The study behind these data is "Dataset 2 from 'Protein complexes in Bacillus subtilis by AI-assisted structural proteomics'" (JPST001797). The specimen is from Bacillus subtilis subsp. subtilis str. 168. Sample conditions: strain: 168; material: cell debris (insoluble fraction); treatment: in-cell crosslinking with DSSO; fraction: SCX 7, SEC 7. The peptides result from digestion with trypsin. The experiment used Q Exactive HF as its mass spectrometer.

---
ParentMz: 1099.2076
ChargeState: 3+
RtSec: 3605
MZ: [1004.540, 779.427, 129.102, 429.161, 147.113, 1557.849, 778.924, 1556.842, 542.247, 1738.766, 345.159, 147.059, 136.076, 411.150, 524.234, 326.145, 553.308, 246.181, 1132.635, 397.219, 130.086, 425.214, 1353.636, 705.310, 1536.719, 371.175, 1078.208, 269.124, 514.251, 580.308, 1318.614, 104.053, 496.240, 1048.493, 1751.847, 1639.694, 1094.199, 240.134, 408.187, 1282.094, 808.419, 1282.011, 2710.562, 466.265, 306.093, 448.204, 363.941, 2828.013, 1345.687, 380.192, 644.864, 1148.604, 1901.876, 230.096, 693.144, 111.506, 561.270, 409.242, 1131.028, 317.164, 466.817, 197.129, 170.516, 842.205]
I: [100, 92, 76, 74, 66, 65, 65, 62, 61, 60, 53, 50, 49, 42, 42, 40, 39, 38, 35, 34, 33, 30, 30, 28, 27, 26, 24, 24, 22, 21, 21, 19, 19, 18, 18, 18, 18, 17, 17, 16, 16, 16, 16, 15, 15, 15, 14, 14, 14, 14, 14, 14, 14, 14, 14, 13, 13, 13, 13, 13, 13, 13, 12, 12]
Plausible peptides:
1. QTDTIYFTSHMDTVVPGNGVKPVVENGYVK (confidence 90%)
Mods: none | Calculated monoisotopic mass: 3294.6231 Da | Precursor error: -6.7 ppm | Intensity explained: 56% | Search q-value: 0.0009 | Taxon: Bacillus subtilis | Order not fixed by the main ion series: Q1-V15, P16-N18, G19-V20, P22-V23, V24-E25
Peak labels:
m/z 104.053: imm(M)
m/z 129.102: y_1-H2O
m/z 130.086: y_1-NH3
m/z 136.076: imm(Y)
m/z 147.113: y_1
m/z 246.181: y_2
m/z 269.124: internal PGN
m/z 326.145: internal TSH
m/z 409.242: y_3
m/z 425.214: internal PGNGV
m/z 429.161: b_4-NH3
m/z 466.265: y_4
m/z 542.247: b_5-NH3
m/z 553.308: internal PGNGVK
m/z 580.308: y_5
m/z 644.864: y_12²⁺
m/z 705.310: b_6-NH3
m/z 778.924: y_15²⁺
m/z 779.427: y_15²⁺ M+1
m/z 808.419: y_7
m/z 1004.540: y_9
m/z 1132.635: y_10
m/z 1556.842: y_15
m/z 1557.849: y_15 M+1